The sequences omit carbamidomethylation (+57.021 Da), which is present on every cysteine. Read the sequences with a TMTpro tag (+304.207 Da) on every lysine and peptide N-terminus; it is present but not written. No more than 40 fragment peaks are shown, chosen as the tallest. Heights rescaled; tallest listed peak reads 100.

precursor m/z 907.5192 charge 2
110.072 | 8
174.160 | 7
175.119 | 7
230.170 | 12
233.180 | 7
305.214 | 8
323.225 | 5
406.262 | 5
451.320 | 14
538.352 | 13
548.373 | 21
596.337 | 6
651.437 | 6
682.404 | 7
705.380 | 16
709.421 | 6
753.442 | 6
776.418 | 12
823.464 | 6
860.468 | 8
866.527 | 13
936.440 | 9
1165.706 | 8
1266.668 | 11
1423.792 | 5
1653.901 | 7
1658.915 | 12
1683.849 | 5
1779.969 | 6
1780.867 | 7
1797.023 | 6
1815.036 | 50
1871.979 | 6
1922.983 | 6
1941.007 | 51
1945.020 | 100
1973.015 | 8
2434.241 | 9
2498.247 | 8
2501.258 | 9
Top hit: TW[+3.9949]INVTNEPK
Confidence in the match: 0.40
Competing matches: something unlisted [0.60]
Precursor neutral mass: 1813.024 Da
Annotated peaks: tag ion (305.21), b(1) (406.26), y(1) (451.32), y(2) (548.37), b(2) (596.34), b(3) (709.42), b(4) (823.46), b(8) (1266.67)

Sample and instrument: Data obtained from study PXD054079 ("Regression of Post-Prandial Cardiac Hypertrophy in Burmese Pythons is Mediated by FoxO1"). The sample was taken from Python bivittatus. Recorded for this sample: material: heart ventricle tissue; mixed: pooled feeding timepoints (TMT multiplex). Proteolytic enzyme: trypsin. The instrument used was Q Exactive HF-X. The peak lists were processed by MaxQuant, which moves fragments of known charge to their 1+ m/z.